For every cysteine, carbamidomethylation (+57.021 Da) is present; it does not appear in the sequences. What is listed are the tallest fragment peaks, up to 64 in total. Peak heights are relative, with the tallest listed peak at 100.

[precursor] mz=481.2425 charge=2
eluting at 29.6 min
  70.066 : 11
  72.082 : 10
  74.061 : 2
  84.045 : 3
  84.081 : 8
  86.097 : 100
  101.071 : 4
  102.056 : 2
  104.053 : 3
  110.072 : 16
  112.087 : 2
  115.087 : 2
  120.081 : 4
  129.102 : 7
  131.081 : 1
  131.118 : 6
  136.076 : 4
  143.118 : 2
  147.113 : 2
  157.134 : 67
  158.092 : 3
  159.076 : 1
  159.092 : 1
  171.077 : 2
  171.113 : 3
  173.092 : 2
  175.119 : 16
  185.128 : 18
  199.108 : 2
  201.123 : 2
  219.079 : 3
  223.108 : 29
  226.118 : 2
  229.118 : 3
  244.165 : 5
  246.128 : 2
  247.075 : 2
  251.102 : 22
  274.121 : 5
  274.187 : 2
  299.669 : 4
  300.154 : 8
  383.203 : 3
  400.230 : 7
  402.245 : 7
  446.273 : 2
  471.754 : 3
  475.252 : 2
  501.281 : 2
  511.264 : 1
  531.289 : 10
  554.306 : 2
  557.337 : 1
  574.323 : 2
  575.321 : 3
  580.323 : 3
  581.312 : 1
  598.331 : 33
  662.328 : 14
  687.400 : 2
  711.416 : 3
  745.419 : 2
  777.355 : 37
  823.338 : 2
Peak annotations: 175.119 is y1 +R, 274.187 is y2 +V, 402.245 is y3 +Q, 531.289 is y4 +E, 662.328 is y5 +M, 777.355 is y6 +D, 185.128 is b2 +AL, 300.154 is b3 +D, 158.092 is y1-NH3, 157.134 is a2, 201.123 is internal LD-CO, 219.079 is internal DM-CO, 229.118 is internal LD, 247.075 is internal DM, 72.082 is immonium V, 84.045 is immonium E-H2O, 86.097 is immonium L/I, 101.071 is immonium Q, 102.056 is immonium E, 104.053 is immonium M, 112.087 is immonium R-NH3
Ranked matches:
1. ALDMEQVR (confidence 99%)
Mods: none
Mass error: +0.6 ppm
Intensity explained: 59%
Backbone bonds with an ion: 6 of 7
Source protein: Thioredoxin (trx, Q1CXA8)
Location: 105-112
Measured neutral mass: 960.470 Da
Order not fixed by the main ion series: A1-L2

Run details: Sample organism: Myxococcus xanthus DK 1622. Recorded for this sample: strain: DK1622 derivative. The proteins were cleaved with trypsin. Which instrument? Q Exactive.